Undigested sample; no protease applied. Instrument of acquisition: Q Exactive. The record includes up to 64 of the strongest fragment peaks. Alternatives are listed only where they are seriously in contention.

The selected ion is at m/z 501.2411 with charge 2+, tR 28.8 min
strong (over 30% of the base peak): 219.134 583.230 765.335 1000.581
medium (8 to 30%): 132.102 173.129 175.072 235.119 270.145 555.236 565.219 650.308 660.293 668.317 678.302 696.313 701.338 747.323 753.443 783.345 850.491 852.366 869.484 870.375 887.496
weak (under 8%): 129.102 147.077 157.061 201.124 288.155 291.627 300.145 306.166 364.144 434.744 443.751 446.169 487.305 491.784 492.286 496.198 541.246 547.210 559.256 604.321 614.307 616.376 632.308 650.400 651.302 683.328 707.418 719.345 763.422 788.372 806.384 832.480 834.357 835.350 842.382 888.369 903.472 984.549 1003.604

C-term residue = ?
L/I, leucine or isoleucine.

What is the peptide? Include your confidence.
- HPM[Oxidation]NSISSL | 99%

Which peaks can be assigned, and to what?
- 583.230: b5
- 765.335: b7-H2O
- 219.134: y2
- 783.345: b7
- 565.219: b5-H2O
- 678.302: b6-H2O
- 696.313: b6
- 132.102: y1
- 852.366: b8-H2O
- 175.072: internal SS
- 668.317: a6
- 235.119: b2
- 870.375: b8
- 555.236: a5
- 306.166: y3
- 719.345: b7-CH4SO
- 288.155: y3-H2O
- 496.198: b4
- 147.077: internal SS-CO
- 201.124: y2-H2O
- 806.384: b8-CH4SO
- 446.169: internal PM[Oxidation]NS
- 364.144: b3-H2O
- 157.061: internal SS-H2O
- 842.382: a8
- 559.256: internal PM[Oxidation]NSI

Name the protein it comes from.
Autism susceptibility gene 2 protein (AUTS2, Q8WXX7), residues 1032 to 1040.

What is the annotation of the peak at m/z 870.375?
The ion b8 gives the peak at m/z 870.375; it corresponds to the first 8 residues (HPMNSISS), charge 1+.

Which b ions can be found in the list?
b2, b4, b5, b6, b7 and b8.

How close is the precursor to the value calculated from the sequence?
Referenced to the computed m/z of 501.2397, the error is +2.9 ppm.